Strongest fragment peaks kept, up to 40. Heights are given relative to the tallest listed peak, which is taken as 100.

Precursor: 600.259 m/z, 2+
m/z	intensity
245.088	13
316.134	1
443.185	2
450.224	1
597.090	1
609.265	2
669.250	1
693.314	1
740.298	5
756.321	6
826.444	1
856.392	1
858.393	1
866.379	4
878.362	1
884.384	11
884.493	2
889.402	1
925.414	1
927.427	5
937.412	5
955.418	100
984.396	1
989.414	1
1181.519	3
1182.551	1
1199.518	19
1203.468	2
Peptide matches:
#1 SKYDDFGAAPE (confidence 90%)
Formula: C53H74N12O20 | Monoisotopic mass: 1198.5142 Da | Explained intensity: 78% | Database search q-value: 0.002 | Protein: protein disulfide-isomerase (CELE_Y49E10.4, Q9XTU8) | Protein's organism: Caenorhabditis elegans | Neutral mass: 1198.503 Da
Peak assignments:
756.321: b6
866.379: b8-H2O
884.384: b8
927.427: a9
937.412: b9-H2O
955.418: b9
984.396: y9
1199.518: parent

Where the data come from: The biological material was derived from Caenorhabditis elegans. The study tests whether the C. elegans METTL13 ortholog METL-13 methylates elongation factor EEF-1A at the N-terminal G2 and at K55, as the human enzyme does. EEF-1A was enriched from wild-type and metl-13(tm6870) mutant worm extracts, and its methylation was measured by LC-MS/MS. Protease used: Glu-C.